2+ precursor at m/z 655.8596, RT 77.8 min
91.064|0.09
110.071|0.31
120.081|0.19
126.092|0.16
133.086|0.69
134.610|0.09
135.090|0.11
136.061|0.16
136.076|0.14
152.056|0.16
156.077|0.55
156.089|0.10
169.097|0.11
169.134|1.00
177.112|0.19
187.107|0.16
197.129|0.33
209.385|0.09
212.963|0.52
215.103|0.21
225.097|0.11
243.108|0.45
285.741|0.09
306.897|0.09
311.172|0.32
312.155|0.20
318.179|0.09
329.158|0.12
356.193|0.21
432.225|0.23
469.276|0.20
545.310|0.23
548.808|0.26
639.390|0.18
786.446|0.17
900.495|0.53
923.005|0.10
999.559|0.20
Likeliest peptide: VDPVNFK[Acetyl]LLSH
Confidence: 0.99
Modifications: acetylation on K7 | Formula: C61H95N15O17 | Error: +1.2 ppm | Share of listed intensity explained: 69% | Bonds covered: 9 of 10 | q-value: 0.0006
Interpreted peaks:
- immonium H, 110.071
- immonium F, 120.081
- immonium K(ac)-17, 126.092
- y1, 156.077
- int(PV-28), 169.134
- a2, 187.107
- int(PV), 197.129
- b2, 215.103
- y2-18, 225.097
- y2, 243.108
- int(PVN), 311.172
- b3, 312.155
- int(FK[Acetyl]), 318.179
- y3, 356.193
- int(NFK[Acetyl]), 432.225
- y4, 469.276
- int(NFK[Acetyl]L), 545.310
- y9^2, 548.808
- y5, 639.390
- y6, 786.446
- y7, 900.495
- y8, 999.559

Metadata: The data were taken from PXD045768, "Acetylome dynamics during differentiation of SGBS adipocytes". Sample: Homo sapiens. The sample: strain: SGBS; material: differentiating adipocytes (cells); treatment: adipogenic differentiation; extract: acetyl-lysine immunoaffinity enriched peptides. Digest: trypsin. MS/MS acquired on Q Exactive HF.